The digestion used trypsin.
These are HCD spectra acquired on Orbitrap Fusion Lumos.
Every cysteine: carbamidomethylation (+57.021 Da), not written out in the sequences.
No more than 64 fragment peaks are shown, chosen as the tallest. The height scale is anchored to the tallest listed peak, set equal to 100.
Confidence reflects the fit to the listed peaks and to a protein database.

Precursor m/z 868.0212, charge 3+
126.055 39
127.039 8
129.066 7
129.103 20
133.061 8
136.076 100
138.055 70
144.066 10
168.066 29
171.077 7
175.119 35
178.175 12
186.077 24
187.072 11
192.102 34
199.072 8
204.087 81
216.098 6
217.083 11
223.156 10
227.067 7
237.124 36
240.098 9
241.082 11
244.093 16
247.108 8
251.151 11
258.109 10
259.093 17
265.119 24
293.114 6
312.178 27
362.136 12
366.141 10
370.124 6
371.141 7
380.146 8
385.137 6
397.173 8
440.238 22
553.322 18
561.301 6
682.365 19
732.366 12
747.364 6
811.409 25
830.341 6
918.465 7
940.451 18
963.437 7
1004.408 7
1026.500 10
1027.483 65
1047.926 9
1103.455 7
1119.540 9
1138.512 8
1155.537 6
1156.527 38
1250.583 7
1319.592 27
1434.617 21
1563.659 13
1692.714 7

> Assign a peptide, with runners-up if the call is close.
- YTDQSGEEEEDYESEEQ(+0.98)LQHR	very high

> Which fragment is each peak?
136.076 -> imm Y | 175.119 -> y1 | 187.072 -> GE internal | 199.072 -> TD-H2O internal | 216.098 -> QS internal | 217.083 -> TD internal | 237.124 -> a2 | 241.082 -> EE-H2O internal | 244.093 -> DQ internal | 247.108 -> b2-H2O | 259.093 -> EE internal | 265.119 -> b2 | 293.114 -> YE internal | 312.178 -> y2 | 362.136 -> b3-H2O | 380.146 -> b3 | 440.238 -> y3 | 553.322 -> y4 | 682.365 -> y5 | 811.409 -> y6 | 940.451 -> y7 | 1004.408 -> y16²⁺ | 1027.483 -> y8 | 1047.926 -> y17²⁺ | 1138.512 -> y9-H2O | 1156.527 -> y9 | 1319.592 -> y10 | 1434.617 -> y11 | 1563.659 -> y12 | 1692.714 -> y13

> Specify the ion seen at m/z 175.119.
m/z 175.119 is due to y1, that is, the last residue (R), charge 1+.

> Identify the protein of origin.
Ubiquinone biosynthesis protein COQ9, mitochondrial (Coq9, Q8K1Z0, Mus musculus), residues 77 to 97.